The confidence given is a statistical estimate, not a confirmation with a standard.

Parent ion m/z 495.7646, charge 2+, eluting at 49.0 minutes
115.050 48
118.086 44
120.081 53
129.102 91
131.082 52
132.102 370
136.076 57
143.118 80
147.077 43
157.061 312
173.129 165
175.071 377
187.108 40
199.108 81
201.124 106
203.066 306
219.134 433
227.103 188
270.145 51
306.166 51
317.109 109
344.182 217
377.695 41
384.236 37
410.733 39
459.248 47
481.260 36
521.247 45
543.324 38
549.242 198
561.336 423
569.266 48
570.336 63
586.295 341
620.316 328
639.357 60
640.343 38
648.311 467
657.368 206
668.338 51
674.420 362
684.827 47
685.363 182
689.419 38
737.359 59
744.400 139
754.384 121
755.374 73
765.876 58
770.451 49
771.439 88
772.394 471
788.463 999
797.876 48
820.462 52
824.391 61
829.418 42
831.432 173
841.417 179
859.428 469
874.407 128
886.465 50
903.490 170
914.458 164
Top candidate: SDNLRVSSL (99%)
Chemical formula: C40H71N13O16; From protein: Transmembrane protease serine 3 (TMPRSS3, P57727); Residues: 153-161; Species: Homo sapiens; Measured neutral mass: 989.515 Da
Labelled peaks:
115.050 48 unknown
118.086 44 unknown
120.081 53 unknown
129.102 91 unknown
131.082 52 unknown
132.102 370 y1
136.076 57 unknown
143.118 80 unknown
147.077 43 unknown
157.061 312 unknown
173.129 165 unknown
175.071 377 a2
187.108 40 VS internal
199.108 81 unknown
201.124 106 y2-H2O
203.066 306 b2
219.134 433 y2
227.103 188 unknown
270.145 51 unknown
306.166 51 y3
317.109 109 b3
344.182 217 unknown
377.695 41 b7-H2O++
384.236 37 NLR internal
410.733 39 unknown
459.248 47 unknown
481.260 36 unknown
521.247 45 unknown
543.324 38 y5-H2O
549.242 198 unknown
561.336 423 y5
569.266 48 b5-NH3
570.336 63 unknown
586.295 341 b5
620.316 328 unknown
639.357 60 unknown
640.343 38 unknown
648.311 467 unknown
657.368 206 a6
668.338 51 b6-NH3
674.420 362 y6
684.827 47 unknown
685.363 182 b6
689.419 38 unknown
737.359 59 unknown
744.400 139 a7
754.384 121 b7-H2O
755.374 73 b7-NH3
765.876 58 unknown
770.451 49 y7-H2O
771.439 88 y7-NH3
772.394 471 b7
788.463 999 y7
797.876 48 unknown
820.462 52 unknown
824.391 61 unknown
829.418 42 unknown
831.432 173 a8
841.417 179 b8-H2O
859.428 469 b8
874.407 128 unknown
886.465 50 y8-NH3
903.490 170 y8
914.458 164 unknown

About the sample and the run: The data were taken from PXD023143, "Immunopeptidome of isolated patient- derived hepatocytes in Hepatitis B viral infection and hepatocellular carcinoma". The sample material stems from Homo sapiens. Sample details: extract: HLA-I bound peptides (immunoprecipitation). No digest: the peptides were measured without adding a protease. Instrument: Orbitrap Fusion Lumos (fragmentation by HCD).